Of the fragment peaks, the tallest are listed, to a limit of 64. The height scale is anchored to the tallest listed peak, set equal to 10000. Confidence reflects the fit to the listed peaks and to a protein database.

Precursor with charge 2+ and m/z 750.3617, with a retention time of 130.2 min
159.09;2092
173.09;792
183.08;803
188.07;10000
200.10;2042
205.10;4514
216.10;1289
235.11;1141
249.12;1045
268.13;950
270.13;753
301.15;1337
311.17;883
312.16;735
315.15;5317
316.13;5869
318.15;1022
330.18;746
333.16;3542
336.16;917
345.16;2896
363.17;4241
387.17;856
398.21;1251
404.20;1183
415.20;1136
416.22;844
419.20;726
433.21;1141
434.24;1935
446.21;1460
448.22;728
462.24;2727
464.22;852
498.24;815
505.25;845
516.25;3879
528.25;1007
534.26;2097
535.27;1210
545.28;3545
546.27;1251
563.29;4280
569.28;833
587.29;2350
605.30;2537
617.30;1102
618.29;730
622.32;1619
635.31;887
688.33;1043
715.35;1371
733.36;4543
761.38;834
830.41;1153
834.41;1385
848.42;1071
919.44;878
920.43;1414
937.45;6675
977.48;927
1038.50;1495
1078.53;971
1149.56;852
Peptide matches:
- FSQVTPTSFTAQW 99%
Formula: C70H98N16O21
Theoretical neutral mass: 1498.7092 Da
Precursor error: -0.3 ppm
Share of listed intensity explained: 65%
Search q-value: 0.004
Specificity: one end was not made by the enzyme
Identified fragments:
205.10	y1
333.16	y2
404.20	y3
505.25	y4
937.45	y8
1038.50	y9
235.11	b2
363.17	b3
462.24	b4
563.29	b5
761.38	b7
848.42	b8
315.15	y2-H2O
316.13	y2-NH3
387.17	y3-NH3
919.44	y8-H2O
920.43	y8-NH3
345.16	b3-H2O
545.28	b5-H2O
546.27	b5-NH3
830.41	b8-H2O
977.48	b9-H2O
1078.53	b10-H2O
1149.56	b11-H2O
434.24	a4
173.09	internal TA
200.10	internal AQ
216.10	internal SQ
249.12	internal FT
301.15	internal TAQ
318.15	internal TSF-H2O
336.16	internal TSF
416.22	internal SQVT
433.21	internal PTSF
448.22	internal FTAQ
534.26	internal PTSFT
605.30	internal PTSFTA
159.09	imm W

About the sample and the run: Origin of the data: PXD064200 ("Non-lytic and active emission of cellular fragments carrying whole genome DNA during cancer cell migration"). The biological material was derived from Mus musculus. Enzymatic digestion was performed using trypsin. Instrument: Orbitrap Fusion.